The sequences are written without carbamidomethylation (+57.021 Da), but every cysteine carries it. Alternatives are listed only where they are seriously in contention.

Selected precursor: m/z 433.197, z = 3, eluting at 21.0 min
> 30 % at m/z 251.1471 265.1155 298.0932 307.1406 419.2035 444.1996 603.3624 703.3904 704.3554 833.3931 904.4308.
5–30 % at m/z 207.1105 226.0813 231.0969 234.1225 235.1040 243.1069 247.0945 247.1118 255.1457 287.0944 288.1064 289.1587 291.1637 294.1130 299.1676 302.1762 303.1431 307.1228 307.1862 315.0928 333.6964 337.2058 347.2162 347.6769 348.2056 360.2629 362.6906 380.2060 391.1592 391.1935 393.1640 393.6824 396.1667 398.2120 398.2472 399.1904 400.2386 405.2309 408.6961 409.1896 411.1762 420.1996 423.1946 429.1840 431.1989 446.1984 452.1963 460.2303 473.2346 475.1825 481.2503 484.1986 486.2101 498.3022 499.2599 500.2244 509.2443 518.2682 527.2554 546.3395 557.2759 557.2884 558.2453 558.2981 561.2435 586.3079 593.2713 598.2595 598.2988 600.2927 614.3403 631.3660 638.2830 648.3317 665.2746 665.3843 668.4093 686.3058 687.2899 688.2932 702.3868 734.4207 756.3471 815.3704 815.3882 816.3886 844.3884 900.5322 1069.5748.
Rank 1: TEYAEFLHCK [0.99]
Chemical formula: C58H84N14O18S
Calculated monoisotopic mass: 1296.5809 Da
Matched intensity: 24%
Assignments: y2 = 307.1406; y3 = 444.1996; y4 = 557.2884; y5 = 704.3554; y6 = 833.3931; y7 = 904.4308; b2 = 231.0969; y6-H2O = 815.3882; LHC internal = 411.1762; EFLH internal = 527.2554; FLHC internal = 558.2453
Another precursor seems to contribute: RFDVLAPHLTK (3+), giving b3 = 419.2035; y4 = 498.3022; b4 = 518.2682; b6 = 702.3868

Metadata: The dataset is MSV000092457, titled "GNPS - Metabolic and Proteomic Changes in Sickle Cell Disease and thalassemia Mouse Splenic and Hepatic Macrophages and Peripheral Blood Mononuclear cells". Sample: Mus musculus. The proteins were cleaved with trypsin. Run on timsTOF Pro 2.